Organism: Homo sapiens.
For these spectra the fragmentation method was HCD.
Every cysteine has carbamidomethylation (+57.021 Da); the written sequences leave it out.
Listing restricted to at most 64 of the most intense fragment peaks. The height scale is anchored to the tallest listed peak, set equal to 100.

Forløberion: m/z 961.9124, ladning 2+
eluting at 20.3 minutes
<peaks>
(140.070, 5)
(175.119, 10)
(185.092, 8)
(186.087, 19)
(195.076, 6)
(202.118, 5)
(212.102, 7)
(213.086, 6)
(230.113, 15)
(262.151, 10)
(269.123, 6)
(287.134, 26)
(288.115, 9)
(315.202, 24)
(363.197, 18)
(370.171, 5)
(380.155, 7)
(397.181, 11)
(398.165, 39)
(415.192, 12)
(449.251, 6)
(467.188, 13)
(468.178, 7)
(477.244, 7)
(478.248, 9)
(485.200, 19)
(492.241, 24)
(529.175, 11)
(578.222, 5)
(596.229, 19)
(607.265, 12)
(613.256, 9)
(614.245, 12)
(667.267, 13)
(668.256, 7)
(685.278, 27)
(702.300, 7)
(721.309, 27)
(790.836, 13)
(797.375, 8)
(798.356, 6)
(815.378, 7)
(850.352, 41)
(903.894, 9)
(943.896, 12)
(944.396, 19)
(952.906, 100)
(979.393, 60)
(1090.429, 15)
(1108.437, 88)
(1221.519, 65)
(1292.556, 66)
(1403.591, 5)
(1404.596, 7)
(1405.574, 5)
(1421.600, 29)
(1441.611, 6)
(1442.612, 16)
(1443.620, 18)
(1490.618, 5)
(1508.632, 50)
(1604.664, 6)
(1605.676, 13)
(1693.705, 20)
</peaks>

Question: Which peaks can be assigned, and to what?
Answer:
ion	m/z
y1	175.119
y2	262.151
y3	363.197
y4	492.241
y5	607.265
y6	721.309
y7	850.352
y8	979.393
y9	1108.437
y10	1221.519
y11	1292.556
y12	1421.600
y13	1508.632
y15	1693.705
b2	230.113
b3	287.134
b4	415.192
b7	702.300
y9-H2O	1090.429
y12-H2O	1403.591
y13-H2O	1490.618
b2-H2O	212.102
b2-NH3	213.086
b3-H2O	269.123
b4-H2O	397.181
b4-NH3	398.165
b5-NH3	485.200
b6-H2O	613.256
b6-NH3	614.245
b7-NH3	685.278
b8-H2O	797.375
b8-NH3	798.356
a2	202.118
prec-H2O 2+	952.906
int(GQ)	186.087
y12-H2O iso1	1404.596

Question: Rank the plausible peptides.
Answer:
#1 QTGQSEALEEENDETSR | very high, 99%

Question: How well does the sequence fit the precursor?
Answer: The deviation from the calculated m/z of 961.9141 is -1.8 ppm.